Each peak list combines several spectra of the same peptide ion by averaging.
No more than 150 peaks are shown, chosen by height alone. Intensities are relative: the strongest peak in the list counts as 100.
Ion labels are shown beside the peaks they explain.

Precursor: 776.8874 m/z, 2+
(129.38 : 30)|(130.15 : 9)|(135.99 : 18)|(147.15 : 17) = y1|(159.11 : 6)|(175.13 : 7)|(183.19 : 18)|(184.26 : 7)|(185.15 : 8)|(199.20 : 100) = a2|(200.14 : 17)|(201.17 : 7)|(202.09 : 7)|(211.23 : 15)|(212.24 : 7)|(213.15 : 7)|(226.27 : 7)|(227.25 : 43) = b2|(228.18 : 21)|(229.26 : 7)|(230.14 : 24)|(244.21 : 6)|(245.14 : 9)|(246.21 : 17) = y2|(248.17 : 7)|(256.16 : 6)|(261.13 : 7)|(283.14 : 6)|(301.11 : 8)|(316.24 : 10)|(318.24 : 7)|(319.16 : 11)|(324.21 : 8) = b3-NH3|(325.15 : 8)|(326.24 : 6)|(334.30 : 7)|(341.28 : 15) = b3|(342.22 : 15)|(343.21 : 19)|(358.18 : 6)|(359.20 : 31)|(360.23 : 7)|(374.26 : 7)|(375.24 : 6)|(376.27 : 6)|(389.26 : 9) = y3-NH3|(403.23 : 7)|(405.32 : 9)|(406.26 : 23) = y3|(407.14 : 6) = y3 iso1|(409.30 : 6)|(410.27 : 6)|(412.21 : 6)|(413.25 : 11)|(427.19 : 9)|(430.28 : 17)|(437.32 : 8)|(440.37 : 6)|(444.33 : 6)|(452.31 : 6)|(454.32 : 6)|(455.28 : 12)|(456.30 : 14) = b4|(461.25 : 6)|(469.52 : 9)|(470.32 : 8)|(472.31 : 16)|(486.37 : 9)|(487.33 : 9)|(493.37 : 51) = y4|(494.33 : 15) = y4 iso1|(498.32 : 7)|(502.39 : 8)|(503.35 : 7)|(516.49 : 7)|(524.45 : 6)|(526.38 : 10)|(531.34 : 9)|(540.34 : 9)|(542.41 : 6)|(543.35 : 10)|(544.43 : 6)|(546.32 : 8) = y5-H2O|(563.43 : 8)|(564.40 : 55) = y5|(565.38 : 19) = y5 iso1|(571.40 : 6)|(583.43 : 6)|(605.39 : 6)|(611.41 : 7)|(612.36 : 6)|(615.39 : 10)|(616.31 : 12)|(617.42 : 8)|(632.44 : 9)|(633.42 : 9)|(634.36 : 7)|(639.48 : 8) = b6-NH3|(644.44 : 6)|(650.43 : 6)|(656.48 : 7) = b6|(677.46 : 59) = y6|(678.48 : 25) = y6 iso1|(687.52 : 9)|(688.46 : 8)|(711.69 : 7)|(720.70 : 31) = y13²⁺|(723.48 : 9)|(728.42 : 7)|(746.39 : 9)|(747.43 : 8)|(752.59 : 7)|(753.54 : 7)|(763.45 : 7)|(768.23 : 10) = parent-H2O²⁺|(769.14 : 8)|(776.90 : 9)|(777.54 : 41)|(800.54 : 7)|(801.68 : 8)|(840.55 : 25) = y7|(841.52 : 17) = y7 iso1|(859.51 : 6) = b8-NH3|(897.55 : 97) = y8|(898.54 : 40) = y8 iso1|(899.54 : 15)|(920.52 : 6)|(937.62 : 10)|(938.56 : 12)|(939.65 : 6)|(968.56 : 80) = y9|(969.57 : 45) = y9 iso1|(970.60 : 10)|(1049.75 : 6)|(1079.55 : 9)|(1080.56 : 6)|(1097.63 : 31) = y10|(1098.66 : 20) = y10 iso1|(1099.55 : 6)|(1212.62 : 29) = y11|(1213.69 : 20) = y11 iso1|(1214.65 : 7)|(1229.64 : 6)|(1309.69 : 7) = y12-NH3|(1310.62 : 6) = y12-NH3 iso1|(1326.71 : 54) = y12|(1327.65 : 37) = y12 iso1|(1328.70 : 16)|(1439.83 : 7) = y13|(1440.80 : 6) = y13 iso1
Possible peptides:
* ILNDEAGYLASC(cam)VK, 0.99
Explained intensity: 51%; Backbone bonds with an ion: 13 of 13; Order taken from the database: none

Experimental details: Source organism: Zea mays. Ions fragmented via HCD. Low-resolution MS/MS; allow 0.5 m/z on fragment masses.